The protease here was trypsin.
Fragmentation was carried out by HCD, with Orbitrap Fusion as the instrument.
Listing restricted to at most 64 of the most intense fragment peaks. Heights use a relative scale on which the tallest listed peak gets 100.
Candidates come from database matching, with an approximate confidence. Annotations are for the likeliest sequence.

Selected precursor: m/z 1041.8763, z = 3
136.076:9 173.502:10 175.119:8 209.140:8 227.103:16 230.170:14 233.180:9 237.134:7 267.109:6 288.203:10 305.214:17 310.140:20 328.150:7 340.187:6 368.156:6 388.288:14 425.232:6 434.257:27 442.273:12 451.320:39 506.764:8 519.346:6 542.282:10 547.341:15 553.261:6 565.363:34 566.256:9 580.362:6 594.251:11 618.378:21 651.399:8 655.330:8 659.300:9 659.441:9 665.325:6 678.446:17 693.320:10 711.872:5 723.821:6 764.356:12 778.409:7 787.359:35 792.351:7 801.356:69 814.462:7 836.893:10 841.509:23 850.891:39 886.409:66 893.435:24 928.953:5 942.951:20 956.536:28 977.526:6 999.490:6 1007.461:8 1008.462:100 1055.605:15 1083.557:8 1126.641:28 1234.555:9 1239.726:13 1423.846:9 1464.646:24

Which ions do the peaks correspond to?
Y immonium 136.076
int. HV-CO 209.140
int. PE 227.103
int. HV 237.134
int. EH 267.109
intact tag 305.214
int. PET-H2O 310.140
int. PET 328.150
int. TEH 368.156
b1+ 434.257
y1+ 451.320
a2+ 519.346
b2+ 547.341
y2+ 565.363
int. PETEH 594.251
b3+ 618.378
y3+ 678.446
int. PETEHV 693.320
b4+ 778.409
b11-H2O++ 792.351
b11++ 801.356
y4+ 841.509
b12++ 850.891
b13++ 886.409
b5+ 893.435
b14++ 942.951
y5+ 956.536
b15++ 999.490
b6+ 1008.462
y6+ 1055.605
y7+ 1126.641
b8+ 1234.555
y8+ 1239.726
y10+ 1423.846
b10+ 1464.646

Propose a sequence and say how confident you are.
[TMTpro]-ELAC[Carbamidomethyl]DDPETEHVALIAVDYLNK[TMTpro]
P(correct): 99%
Close rivals: none

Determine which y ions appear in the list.
y1, y2, y3, y4, y5, y6, y7, y8 and y10.